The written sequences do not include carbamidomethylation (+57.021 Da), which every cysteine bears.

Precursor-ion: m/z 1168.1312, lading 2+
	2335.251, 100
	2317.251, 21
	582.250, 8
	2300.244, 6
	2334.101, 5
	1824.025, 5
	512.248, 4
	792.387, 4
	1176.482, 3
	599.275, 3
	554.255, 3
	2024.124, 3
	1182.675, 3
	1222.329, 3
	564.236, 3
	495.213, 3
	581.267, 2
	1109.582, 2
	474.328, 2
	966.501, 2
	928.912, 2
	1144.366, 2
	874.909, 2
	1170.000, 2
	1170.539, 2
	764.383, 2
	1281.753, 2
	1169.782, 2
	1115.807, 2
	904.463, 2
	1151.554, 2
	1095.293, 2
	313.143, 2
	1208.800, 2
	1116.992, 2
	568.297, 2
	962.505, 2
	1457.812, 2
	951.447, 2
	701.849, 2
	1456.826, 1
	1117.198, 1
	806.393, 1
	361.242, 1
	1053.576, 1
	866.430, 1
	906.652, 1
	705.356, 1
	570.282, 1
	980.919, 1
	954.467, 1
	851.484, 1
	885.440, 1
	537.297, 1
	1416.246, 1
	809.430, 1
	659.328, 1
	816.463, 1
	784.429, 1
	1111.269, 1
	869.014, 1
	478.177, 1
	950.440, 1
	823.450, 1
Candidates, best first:
1) QPSQASPLASSVPTSYFLLTLK (90%)
Mods: none
Formula: C107H171N25O33
Theoretical neutral mass: 2334.2471 Da
Cleavages seen: 7 of 21
Protein: Inositol polyphosphate 5-phosphatase K (Inpp5k, Q8C5L6)
Residues: 296-317
Species: Mus musculus
Neutral mass: 2334.248 Da
Order not fixed by the main ion series: Q1-A5, P7-L8, A9-S11, P13-L18, T20-K22
Fragment matches:
- 361.242: y(3)
- 474.328: y(4)
- 495.213: b(5)-NH3
- 512.248: b(5)
- 581.267: b(6)-H2O
- 582.250: b(6)-NH3
- 599.275: b(6)
- 792.387: b(8)-NH3
- 809.430: b(8)
- 950.440: b(10)-NH3
- 1182.675: y(10)
- 1281.753: y(11)
- 1824.025: y(17)
- 2335.251: p

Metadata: Taxon: Mus musculus. Protease for the digest: trypsin. Spectra from timsTOF Pro. Charge deconvolution was applied to those fragments whose charge was readable.